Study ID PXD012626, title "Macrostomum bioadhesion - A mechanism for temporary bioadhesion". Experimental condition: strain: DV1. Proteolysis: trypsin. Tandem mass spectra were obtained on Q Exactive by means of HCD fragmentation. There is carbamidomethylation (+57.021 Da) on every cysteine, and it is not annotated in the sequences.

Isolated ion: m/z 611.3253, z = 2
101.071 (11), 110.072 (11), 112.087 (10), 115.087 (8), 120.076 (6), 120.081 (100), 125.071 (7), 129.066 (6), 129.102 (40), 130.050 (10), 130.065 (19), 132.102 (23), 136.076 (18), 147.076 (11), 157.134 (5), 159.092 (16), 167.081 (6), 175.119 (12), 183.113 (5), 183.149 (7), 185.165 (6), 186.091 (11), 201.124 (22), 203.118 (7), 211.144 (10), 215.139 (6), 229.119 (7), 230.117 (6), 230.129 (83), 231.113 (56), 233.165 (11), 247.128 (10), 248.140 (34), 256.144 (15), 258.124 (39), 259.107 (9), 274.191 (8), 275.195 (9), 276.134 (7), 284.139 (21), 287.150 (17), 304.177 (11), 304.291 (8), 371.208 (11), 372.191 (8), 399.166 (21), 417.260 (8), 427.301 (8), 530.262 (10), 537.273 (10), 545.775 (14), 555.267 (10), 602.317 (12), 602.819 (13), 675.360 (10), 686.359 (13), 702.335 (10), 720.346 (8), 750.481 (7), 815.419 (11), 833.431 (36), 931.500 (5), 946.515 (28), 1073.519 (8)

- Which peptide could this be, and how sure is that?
  QFLFRPWDI
Match confidence: 0.99
Also possible: none close

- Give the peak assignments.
  132.102 is y1, 247.128 is y2, 530.262 is y4, 686.359 is y5, 833.431 is y6, 946.515 is y7, 276.134 is b2, 545.775 is b8(2+), 229.119 is y2-H2O, 815.419 is y6-H2O, 258.124 is b2-H2O, 259.107 is b2-NH3, 371.208 is b3-H2O, 372.191 is b3-NH3, 675.360 is b5-NH3, 1073.519 is b8-NH3, 101.071 is a1, 248.140 is a2, 602.317 is parent-H2O(2+), 602.819 is parent-NH3(2+), 256.144 is internal PW-CO, 284.139 is internal PW, 304.177 is internal FR, 399.166 is internal PWD, 417.260 is internal LFR, 555.267 is internal RPWD, 112.087 is Imm-R-NH3, 120.081 is Imm-F, 159.092 is Imm-W

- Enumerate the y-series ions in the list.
  y1, y2, y4, y5, y6 and y7.